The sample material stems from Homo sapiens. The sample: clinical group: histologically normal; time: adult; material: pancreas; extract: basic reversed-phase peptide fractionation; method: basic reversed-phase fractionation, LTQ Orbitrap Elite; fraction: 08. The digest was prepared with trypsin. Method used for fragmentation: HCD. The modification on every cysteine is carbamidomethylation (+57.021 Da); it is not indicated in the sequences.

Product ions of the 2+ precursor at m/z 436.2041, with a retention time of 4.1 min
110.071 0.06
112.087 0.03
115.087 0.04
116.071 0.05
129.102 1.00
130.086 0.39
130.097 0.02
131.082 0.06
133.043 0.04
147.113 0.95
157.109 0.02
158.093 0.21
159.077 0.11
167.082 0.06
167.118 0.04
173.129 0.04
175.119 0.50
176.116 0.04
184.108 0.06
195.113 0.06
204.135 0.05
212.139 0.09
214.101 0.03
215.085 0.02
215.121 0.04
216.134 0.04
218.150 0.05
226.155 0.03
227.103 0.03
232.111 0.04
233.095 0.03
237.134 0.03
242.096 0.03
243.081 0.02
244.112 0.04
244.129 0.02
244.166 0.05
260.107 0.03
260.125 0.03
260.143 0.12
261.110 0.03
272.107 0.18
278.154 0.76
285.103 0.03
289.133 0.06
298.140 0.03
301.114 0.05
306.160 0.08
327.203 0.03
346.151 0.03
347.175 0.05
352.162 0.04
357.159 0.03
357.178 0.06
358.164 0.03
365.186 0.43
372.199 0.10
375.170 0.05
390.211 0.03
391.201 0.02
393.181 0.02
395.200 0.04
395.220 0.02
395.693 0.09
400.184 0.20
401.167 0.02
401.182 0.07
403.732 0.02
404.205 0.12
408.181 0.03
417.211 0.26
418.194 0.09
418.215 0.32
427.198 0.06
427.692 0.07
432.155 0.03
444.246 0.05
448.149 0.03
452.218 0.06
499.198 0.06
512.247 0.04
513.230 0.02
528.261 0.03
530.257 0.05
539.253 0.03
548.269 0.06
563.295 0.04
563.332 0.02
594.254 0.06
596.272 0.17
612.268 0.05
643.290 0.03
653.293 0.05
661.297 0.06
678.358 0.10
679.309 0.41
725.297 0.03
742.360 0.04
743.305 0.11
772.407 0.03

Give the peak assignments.
147.113 y1+ +K, 278.154 y2+ +M, 365.186 y3+ +S, 452.218 y4+ +S, 539.253 y5+ +S, 596.272 y6+ +G, 743.305 y7+ +M(+15.99), 594.254 b6+, 725.297 b7+ +M, 129.102 y1-H2O+, 130.086 y1-NH3+, 260.143 y2-H2O+, 347.175 y3-H2O+, 679.309 y7-CH4SO+, 212.139 b2-CH4SO+, 530.257 b6-CH4SO+, 661.297 b7-CH4SO+, 404.205 p-CH4SO++, 427.198 p-H2O++, 427.692 p-NH3++

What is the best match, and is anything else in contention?
KM(+15.99)GSSSMK (99%)

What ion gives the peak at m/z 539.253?
m/z 539.253 is due to y5+, that is, the last 5 residues (SSSMK), charge 1+.

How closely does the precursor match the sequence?
The error is -0.3 ppm relative to the theoretical m/z of 436.2042.

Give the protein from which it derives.
Bile salt-activated lipase (CEL, P19835), residues 524 to 531.

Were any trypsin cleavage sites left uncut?
1; cleavage was missed after K1.